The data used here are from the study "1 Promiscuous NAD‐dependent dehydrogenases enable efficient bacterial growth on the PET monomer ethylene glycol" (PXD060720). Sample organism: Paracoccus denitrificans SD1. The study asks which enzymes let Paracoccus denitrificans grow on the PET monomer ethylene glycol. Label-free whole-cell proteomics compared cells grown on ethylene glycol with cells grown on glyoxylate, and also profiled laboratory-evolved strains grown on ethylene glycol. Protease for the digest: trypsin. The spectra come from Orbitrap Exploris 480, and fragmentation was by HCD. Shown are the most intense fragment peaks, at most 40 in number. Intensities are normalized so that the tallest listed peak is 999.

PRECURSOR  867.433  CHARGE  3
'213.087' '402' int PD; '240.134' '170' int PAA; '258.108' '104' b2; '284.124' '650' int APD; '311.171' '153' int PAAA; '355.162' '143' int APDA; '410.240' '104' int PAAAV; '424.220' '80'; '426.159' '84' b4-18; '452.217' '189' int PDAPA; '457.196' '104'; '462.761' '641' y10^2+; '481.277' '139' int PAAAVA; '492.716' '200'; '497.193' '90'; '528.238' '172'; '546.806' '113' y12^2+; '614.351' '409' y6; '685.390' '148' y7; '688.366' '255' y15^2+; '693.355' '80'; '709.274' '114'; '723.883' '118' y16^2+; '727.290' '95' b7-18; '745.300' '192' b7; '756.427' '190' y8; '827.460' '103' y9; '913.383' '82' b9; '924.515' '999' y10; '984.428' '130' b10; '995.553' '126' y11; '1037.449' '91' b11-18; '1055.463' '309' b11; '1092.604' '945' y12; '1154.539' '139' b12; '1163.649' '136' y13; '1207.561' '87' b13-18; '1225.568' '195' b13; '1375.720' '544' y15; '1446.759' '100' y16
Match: EQGEATEPAAAVAPDAPAPAAAPVEAAK
Posterior probability: 99%
Mods: none | Chemical formula: C112H178N30O41 | Intensity explained: 91% | From protein: Colicin import membrane protein (Pden_0808, A1B076) | Location: 74-101 | Organism: Paracoccus denitrificans | Order not shown by the fragments: E1-Q2, G3-E7, P8-A9, P14-D15, P23-K28